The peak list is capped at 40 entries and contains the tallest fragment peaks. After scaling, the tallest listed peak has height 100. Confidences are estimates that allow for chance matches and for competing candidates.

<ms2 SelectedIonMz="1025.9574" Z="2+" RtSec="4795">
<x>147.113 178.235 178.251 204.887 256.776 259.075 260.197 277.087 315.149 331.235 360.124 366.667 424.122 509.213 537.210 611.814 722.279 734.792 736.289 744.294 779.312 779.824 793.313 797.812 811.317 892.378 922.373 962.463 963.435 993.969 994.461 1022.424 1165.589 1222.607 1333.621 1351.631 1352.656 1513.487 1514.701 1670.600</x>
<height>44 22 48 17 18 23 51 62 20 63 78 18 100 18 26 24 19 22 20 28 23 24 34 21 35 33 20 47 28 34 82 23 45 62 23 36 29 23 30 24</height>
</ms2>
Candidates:
  M[+15.9949]EM[+15.9949]LYEGPHDDEAAVAIK (high)
Modifications: oxidation on M1 and oxidation on M3
Elemental formula: C87H135N21O32S2
Monoisotopic mass: 2049.9023 Da
Bond coverage: 10 of 17
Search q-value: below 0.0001
Species: Caenorhabditis elegans
Stretches of unproven order: M1-E2, P8-A14
Fragment matches: y1+ at 147.113; y2+ at 260.197; y3+ at 331.235; y11+ at 1165.589; y12+ at 1222.607; y12++ at 611.814; y13+ at 1351.631; y14+ at 1514.701; b2+ at 277.087; b3+ at 424.122; b4+ at 537.210; b14++ at 811.317; y13-H2O+ at 1333.621; b2-H2O+ at 259.075; b3-CH4SO+ at 360.124; a4+ at 509.213; p-CH4SO++ at 993.969

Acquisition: Species sampled: Caenorhabditis elegans. The sample: material: whole body; genotype: wild type; treatment: Escherichia coli OP50 (control); time: 12 h post L4 (young adult); medium: peptone-free medium plates. Proteolysis: trypsin. These are HCD spectra acquired on Orbitrap Fusion Lumos.